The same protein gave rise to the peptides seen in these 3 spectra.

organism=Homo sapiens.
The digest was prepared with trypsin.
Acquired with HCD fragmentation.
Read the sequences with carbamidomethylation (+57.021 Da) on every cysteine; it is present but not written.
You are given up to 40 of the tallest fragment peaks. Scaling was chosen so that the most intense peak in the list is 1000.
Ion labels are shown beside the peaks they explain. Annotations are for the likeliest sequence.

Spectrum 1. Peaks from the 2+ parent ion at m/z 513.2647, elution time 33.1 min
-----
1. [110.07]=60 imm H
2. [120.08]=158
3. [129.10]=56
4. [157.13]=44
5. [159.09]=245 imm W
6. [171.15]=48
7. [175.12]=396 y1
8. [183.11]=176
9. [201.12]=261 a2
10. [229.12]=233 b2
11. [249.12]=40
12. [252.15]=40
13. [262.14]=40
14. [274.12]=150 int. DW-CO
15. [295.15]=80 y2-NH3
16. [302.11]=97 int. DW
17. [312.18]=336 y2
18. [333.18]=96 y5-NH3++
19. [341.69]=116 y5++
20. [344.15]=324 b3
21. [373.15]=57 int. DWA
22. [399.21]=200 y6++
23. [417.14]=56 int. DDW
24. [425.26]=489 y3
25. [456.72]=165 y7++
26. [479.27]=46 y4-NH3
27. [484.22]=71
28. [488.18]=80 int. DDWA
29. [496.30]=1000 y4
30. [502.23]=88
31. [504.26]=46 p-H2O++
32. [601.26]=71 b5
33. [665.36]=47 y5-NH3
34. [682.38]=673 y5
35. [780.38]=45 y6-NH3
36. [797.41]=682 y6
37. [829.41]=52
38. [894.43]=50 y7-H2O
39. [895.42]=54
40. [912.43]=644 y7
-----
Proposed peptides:
- LDDWALHR, probability 0.99

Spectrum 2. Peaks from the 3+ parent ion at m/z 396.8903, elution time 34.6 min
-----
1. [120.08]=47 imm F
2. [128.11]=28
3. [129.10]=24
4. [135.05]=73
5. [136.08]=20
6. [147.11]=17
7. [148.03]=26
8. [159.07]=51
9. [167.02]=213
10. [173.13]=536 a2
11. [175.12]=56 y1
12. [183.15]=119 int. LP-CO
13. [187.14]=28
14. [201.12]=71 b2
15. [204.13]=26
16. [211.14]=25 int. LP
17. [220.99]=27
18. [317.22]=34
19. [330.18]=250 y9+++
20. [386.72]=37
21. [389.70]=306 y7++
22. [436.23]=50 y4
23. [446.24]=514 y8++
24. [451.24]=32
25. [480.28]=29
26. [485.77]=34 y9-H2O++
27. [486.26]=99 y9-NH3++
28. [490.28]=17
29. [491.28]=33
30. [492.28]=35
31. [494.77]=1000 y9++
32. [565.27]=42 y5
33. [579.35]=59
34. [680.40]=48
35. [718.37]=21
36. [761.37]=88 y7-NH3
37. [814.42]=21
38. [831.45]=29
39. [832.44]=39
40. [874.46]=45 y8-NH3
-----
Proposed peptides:
- SLPLGREGFGR, probability 0.99

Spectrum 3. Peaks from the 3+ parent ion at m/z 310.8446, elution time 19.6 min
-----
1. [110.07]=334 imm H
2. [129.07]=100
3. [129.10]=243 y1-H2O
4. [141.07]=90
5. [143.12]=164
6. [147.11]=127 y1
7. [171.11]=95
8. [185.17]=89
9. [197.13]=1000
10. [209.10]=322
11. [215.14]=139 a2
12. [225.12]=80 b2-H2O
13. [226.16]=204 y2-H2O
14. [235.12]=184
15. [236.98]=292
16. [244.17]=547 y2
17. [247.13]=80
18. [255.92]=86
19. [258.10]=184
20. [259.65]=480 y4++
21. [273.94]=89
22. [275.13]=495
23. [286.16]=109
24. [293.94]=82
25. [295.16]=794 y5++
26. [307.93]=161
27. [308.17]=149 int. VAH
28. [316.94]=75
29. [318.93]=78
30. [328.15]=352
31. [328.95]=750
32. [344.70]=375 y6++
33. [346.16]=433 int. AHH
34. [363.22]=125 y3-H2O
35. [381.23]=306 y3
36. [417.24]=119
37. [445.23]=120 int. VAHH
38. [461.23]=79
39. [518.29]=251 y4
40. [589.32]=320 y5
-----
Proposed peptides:
- ELVAHHPK, probability 0.99

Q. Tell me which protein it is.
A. Innate immunity activator protein (INAVA, Q3KP66).

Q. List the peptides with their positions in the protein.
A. LDDWALHR (176-183), ELVAHHPK (502-509), SLPLGREGFGR (616-626).

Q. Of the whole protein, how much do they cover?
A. 4% (27 of 663 residues).